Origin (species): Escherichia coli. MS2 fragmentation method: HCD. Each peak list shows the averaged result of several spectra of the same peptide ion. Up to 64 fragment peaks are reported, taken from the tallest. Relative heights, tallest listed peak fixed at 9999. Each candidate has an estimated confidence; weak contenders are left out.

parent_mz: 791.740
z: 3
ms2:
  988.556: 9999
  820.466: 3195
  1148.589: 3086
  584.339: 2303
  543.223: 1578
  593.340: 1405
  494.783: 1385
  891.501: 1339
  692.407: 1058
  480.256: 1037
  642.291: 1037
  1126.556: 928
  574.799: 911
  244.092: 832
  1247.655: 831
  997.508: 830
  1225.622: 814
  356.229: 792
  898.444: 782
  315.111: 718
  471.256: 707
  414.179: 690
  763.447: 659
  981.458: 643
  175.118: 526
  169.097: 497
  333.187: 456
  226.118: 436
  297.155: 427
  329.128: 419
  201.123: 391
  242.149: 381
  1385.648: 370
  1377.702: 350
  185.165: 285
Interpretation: LDKGGLPGC[+57.0215]VEVC[+57.0215]PAGAVIFGTR [99%]
Modified residues: carbamidomethylation on C9 and carbamidomethylation on C13 | Molecular formula: C103H169N29O31S2 | Monoisotopic mass: 2372.1981 Da | Matched intensity: 94% | Cleavages seen: 15 of 22 | Protein match: Hydrogenase-2 operon protein HybA (hybA, P0AAJ8) | Species: Escherichia coli
Peak labels: y10 (988.556) | y8 (820.466) | y11 (1148.589) | b6 (584.339) | internal-PGC[+57.0215]VE (543.223) | y5 (593.340) | y10²⁺ (494.783) | y9 (891.501) | y6 (692.407) | y4 (480.256) | internal-PGC[+57.0215]VEV (642.291) | b11 (1126.556) | y11²⁺ (574.799) | y12 (1247.655) | b10 (997.508) | b12 (1225.622) | internal-KGGL (356.229) | b9 (898.444) | internal-PGC[+57.0215] (315.111) | b5 (471.256) | internal-PGC[+57.0215]V (414.179) | y7 (763.447) | y1 (175.118) | internal-PA (169.097) | y3 (333.187) | internal-PAG (226.118) | internal-PAGA (297.155) | internal-C[+57.0215]PA (329.128) | a2 (201.123) | b13 (1385.648)